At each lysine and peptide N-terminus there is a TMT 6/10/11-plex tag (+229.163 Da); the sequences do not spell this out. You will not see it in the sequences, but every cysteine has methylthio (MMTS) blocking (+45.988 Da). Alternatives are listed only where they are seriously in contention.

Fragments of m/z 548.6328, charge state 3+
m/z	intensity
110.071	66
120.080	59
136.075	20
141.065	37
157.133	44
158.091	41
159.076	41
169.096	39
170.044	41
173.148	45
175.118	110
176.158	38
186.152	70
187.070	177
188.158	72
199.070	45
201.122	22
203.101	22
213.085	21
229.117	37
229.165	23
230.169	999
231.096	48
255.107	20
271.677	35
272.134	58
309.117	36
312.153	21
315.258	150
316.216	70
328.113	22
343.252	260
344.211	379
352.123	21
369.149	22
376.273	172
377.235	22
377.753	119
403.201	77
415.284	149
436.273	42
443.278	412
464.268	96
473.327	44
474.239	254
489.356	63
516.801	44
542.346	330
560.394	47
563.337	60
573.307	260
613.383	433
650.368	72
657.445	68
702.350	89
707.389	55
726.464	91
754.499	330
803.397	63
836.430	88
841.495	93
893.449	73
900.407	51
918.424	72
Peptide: NVVALDTEVANNR [0.99]
Modified residues: only the fixed ones
Chemical formula: C66[13C]4H119N20[15N]O24
Precursor mass error: -4.6 ppm
Matched intensity: 60%
Bond coverage: 11 of 12
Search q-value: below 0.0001
Protein: Low-density lipoprotein receptor (Ldlr, P35952)
Residues: 429-441
Measured neutral mass: 1642.877 Da
Residues the ladder does not order: none
Fragment assignments:
110.071	66	?
120.080	59	?
136.075	20	?
141.065	37	?
157.133	44	?
158.091	41	y1-NH3
159.076	41	?
169.096	39	?
170.044	41	?
173.148	45	?
175.118	110	y1
176.158	38	?
186.152	70	?
187.070	177	?
188.158	72	?
199.070	45	?
201.122	22	internal LD-CO
203.101	22	internal TE-CO
213.085	21	internal TE-H2O
229.117	37	internal LD
229.165	23	?
230.169	999	whole tag
231.096	48	internal TE
255.107	20	?
271.677	35	?
272.134	58	y2-NH3
309.117	36	?
312.153	21	?
315.258	150	?
316.216	70	a1
328.113	22	?
343.252	260	?
344.211	379	b1
352.123	21	?
369.149	22	?
376.273	172	?
377.235	22	?
377.753	119	?
403.201	77	y3
415.284	149	a2
436.273	42	?
443.278	412	b2
464.268	96	?
473.327	44	?
474.239	254	y4
489.356	63	?
516.801	44	?
542.346	330	b3
560.394	47	?
563.337	60	?
573.307	260	y5
613.383	433	b4
650.368	72	?
657.445	68	?
702.350	89	y6
707.389	55	?
726.464	91	b5
754.499	330	?
803.397	63	y7
836.430	88	?
841.495	93	b6
893.449	73	?
900.407	51	y8-H2O
918.424	72	y8

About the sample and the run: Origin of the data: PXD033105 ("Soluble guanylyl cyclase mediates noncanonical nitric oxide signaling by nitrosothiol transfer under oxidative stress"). Species listed for the study: Mus musculus and Rattus norvegicus. Digestion enzyme: trypsin. The instrument used was Q Exactive HF.